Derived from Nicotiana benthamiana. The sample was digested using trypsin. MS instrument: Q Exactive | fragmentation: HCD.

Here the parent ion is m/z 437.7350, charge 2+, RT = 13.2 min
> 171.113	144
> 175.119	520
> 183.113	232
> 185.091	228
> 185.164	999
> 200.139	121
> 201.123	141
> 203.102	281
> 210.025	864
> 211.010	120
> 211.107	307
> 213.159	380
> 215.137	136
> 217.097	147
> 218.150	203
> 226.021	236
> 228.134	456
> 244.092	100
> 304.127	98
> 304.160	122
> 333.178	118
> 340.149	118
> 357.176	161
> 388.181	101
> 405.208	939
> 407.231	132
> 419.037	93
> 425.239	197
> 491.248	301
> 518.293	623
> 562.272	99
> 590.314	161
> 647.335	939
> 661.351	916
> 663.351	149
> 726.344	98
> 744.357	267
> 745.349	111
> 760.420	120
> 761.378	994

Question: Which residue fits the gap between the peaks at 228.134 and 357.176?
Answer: The step is 129.042; glutamate (E) has residue mass 129.043 and matches it.

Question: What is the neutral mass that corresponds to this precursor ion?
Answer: 873.455 Da, which is the difference m/z − 1.00728 multiplied by 2.

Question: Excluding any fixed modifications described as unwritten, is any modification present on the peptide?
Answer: No, none to report.

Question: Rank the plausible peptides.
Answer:
#1 LNEITER (secure, 98%)

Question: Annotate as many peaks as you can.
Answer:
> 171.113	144 [none]
> 175.119	520 [y1]
> 183.113	232 [none]
> 185.091	228 [none]
> 185.164	999 [none]
> 200.139	121 [a2]
> 201.123	141 [none]
> 203.102	281 [none]
> 210.025	864 [none]
> 211.010	120 [none]
> 211.107	307 [b2-NH3]
> 213.159	380 [none]
> 215.137	136 [IT internal]
> 217.097	147 [none]
> 218.150	203 [none]
> 226.021	236 [none]
> 228.134	456 [b2]
> 244.092	100 [NE internal]
> 304.127	98 [none]
> 304.160	122 [y2]
> 333.178	118 [none]
> 340.149	118 [b3-NH3]
> 357.176	161 [b3]
> 388.181	101 [y3-NH3]
> 405.208	939 [y3]
> 407.231	132 [none]
> 419.037	93 [none]
> 425.239	197 [none]
> 491.248	301 [none]
> 518.293	623 [y4]
> 562.272	99 [none]
> 590.314	161 [none]
> 647.335	939 [y5]
> 661.351	916 [none]
> 663.351	149 [none]
> 726.344	98 [none]
> 744.357	267 [y6-NH3]
> 745.349	111 [none]
> 760.420	120 [none]
> 761.378	994 [y6]
Probably co-isolated: IVAVGTDAK (2+, m/z 437.26): 213.159 (b2), 218.150 (y2), 333.178 (y3), 491.248 (y5), 590.314 (y6), 661.351 (y7), 760.420 (y8)